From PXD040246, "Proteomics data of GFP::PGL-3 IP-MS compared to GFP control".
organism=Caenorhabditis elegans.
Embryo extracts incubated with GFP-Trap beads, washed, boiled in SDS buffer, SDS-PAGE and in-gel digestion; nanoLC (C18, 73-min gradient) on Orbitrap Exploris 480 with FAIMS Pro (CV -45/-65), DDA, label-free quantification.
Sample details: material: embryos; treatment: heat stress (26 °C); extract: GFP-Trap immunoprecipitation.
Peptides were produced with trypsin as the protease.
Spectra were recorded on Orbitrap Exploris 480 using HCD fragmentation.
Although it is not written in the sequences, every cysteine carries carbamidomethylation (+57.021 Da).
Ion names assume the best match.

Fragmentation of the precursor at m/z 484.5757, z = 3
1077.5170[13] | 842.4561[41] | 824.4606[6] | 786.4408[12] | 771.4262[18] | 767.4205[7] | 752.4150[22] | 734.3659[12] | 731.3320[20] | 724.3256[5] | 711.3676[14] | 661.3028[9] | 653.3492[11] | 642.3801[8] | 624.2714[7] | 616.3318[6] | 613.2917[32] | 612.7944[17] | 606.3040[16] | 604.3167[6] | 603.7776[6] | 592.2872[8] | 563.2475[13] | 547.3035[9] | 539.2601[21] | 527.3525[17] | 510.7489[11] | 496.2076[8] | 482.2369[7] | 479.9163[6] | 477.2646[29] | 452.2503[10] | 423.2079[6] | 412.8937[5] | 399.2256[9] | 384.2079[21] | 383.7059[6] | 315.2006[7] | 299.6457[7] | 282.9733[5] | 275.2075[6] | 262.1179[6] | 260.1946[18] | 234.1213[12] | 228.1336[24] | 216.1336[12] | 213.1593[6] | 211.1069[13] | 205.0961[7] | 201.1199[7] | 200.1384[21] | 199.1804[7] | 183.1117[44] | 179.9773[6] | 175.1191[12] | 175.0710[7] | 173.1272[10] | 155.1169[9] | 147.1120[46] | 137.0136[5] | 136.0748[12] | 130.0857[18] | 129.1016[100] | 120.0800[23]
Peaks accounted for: 147.11 = y1 +K | 275.21 = y2 +K | 606.30 = y5 +SDE | 734.37 = y6 +Q | 482.24 = y8^2 +TQ | 510.75 = y9^2 +G | 1077.52 = y10 +G | 539.26 = y10^2 | 612.79 = y11^2 +F | 228.13 = b2 +LN | 129.10 = y1-H2O | 130.09 = y1-NH3 | 661.30 = y12-NH3^2 | 211.11 = b2-NH3 | 200.14 = a2 | 262.12 = internal FGG | 120.08 = immonium F
Plausible peptides: {"LNFGGTQQSDEKK": "confident, 99%"}
Mods: none
Monoisotopic mass: 1450.7052 Da
Intensity explained: 39%
Cleavages seen: 8 of 12
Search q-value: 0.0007
Organism: Caenorhabditis elegans
Order not shown by the fragments: L1-N2, T6-Q7, S9-E11